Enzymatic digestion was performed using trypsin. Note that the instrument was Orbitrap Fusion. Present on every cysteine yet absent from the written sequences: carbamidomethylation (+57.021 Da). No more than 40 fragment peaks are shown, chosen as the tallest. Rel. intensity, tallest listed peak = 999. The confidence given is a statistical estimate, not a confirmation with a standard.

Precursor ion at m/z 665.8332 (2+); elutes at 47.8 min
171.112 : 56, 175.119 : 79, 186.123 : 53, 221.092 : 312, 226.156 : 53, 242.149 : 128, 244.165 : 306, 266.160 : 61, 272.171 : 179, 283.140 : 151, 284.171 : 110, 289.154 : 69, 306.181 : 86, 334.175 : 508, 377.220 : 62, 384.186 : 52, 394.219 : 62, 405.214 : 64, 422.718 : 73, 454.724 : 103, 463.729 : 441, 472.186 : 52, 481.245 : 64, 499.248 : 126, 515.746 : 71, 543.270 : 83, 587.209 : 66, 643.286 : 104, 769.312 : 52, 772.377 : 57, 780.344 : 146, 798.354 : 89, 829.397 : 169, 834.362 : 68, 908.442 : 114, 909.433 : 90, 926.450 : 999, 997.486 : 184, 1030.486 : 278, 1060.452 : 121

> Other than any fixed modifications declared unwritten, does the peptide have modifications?
None to report.

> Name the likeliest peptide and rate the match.
YGIAPGTQMQHK
Reliability: very high, 99%

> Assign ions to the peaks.
mz,ion
171.11,internal GI
221.09,b2+
242.15,internal GIA
266.16,y2-H2O+
284.17,y2+
306.18,a3+
334.18,b3+
377.22,a4+
384.19,internal PGTQ
394.22,y3-H2O+
405.21,b4+
454.72,y8-H2O++
463.73,y8++
499.25,y9++
543.27,y4+
643.29,internal PGTQMQ
772.38,y6+
829.40,y7+
908.44,y8-H2O+
926.45,y8+
997.49,y9+

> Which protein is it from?
DUF192 domain-containing protein (SPO2139, Q5LRI9, Ruegeria pomeroyi), residues 133 to 144.